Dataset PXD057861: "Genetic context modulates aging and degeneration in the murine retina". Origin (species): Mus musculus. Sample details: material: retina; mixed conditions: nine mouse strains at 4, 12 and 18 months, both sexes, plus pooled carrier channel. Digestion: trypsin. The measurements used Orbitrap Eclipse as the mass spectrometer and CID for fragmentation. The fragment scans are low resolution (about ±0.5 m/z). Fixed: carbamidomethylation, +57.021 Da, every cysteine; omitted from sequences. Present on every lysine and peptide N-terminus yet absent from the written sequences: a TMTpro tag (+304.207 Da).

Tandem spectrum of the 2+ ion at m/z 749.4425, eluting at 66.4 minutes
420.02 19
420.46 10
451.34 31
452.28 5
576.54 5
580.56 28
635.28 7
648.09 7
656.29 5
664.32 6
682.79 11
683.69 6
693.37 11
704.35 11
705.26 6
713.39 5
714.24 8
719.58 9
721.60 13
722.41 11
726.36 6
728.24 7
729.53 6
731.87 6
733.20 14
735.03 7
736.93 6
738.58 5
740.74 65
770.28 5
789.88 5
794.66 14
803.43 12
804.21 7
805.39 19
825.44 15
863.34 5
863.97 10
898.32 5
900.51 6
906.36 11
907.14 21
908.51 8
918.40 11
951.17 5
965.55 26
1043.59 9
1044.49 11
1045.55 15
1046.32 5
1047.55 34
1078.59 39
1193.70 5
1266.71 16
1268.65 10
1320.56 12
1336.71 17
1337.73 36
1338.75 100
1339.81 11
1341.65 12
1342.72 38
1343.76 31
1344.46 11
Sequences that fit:
  EVGNTLEK (99%)
Modified residues: only the fixed ones; Molecular formula: C53[13C]14H114N12[15N]4O21; Bond coverage: 6 of 7; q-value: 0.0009; Protein: Core histone macro-H2A.1 (Macroh2a1, Q9QZQ8); Position in protein: 225-232; Termini: one end was not made by the enzyme
Peak annotations: 451.34 [y1]; 452.28 [y1 M+1]; 693.37 [y3]; 704.35 [b4]; 705.26 [b4 M+1]; 740.74 [prec-H2O^2]; 805.39 [b5]; 900.51 [b6-H2O]; 908.51 [y5]; 918.40 [b6]; 965.55 [y6]; 1047.55 [b7]